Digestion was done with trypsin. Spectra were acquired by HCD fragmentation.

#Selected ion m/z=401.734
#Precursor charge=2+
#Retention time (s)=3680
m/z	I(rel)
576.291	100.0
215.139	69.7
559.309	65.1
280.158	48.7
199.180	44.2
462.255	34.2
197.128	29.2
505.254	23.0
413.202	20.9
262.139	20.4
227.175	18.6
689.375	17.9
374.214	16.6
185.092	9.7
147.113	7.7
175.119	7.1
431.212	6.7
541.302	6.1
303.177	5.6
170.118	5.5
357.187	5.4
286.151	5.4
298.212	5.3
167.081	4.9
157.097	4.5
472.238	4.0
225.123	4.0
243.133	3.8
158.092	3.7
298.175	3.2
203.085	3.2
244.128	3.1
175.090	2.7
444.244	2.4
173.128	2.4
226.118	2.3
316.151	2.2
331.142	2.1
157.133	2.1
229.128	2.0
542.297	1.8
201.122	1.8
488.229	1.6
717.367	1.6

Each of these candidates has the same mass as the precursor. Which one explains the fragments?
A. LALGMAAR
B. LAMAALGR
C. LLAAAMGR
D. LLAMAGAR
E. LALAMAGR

D, which is LLAMAGAR. Matched b and y ion counts: 4 for A, 2 for B, 6 for C, 8 for D and 5 for E.

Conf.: 99%
Fragment annotation: 158.09 = y_1-NH3, 175.09 = int(AM-CO), 175.12 = y_1, 199.18 = a_2, 203.09 = int(AM), 227.18 = b_2, 229.13 = y_2-NH3, 286.15 = y_3-NH3, 298.21 = b_3, 303.18 = y_3, 331.14 = int(AMAG), 357.19 = y_4-NH3, 374.21 = y_4, 488.23 = y_5-NH3, 505.25 = y_5, 576.29 = y_6, 689.38 = y_7